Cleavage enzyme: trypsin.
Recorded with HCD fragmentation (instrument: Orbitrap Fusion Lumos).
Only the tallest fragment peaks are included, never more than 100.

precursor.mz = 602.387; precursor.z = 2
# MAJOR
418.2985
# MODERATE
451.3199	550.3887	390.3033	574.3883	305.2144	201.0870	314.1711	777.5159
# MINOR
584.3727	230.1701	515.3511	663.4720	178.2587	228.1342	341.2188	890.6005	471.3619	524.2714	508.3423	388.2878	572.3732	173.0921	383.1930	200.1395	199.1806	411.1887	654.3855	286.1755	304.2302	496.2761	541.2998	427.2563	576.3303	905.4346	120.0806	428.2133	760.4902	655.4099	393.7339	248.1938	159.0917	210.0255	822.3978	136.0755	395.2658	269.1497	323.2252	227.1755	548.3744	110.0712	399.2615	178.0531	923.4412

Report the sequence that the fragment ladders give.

Taking the precursor at m/z 602.387 with its charge of 2+, we get a neutral mass of 1202.759 Da.

Starting from water plus a proton (19.018), the y series reads from the C-terminus:
y1 451.3199: +432.3021 = K(+304.21)
y2 550.3887: +99.0688 = V
y3 663.4720: +113.0833 = L/I
y4 777.5159: +114.0439 = N
y5 890.6005: +113.0846 = L/I
Gap from the last y ion to MH+: 313.17 = a gap, not read here

Reading the b ions from the N-terminus, with a proton (1.007) as the start:
b2 201.0870: +200.0797 = tentatively A + E, order unknown
b3 314.1711: +113.0841 = L/I
b4 427.2563: +113.0852 = L/I
b5 541.2998: +114.0435 = N
b6 654.3855: +113.0857 = L/I
Interval from the last b ion to the full peptide (MH+ less H2O): 531.37 = tentatively K(+304.21) + V, order unknown

Result: [gap 200.0797]LLNLVK(tmtpro), incomplete where a mass is shown. L is written for L/I.

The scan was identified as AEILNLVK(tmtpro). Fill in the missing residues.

AE weighs 200.080, for the gap of 200.0797.
Total: 1202.756 Da calculated, 1202.759 Da from the precursor.

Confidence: confident, 99%
Annotation: {"451.32": "y_1", "550.39": "y_2", "305.21": "whole tag", "201.09": "b_2", "314.17": "b_3", "777.52": "y_4", "663.47": "y_3", "341.22": "int ILN", "890.60": "y_5", "524.27": "b_5-NH3", "173.09": "a_2", "654.39": "b_6", "286.18": "a_3", "541.30": "b_5", "427.26": "b_4", "760.49": "y_4-NH3", "399.26": "a_4"}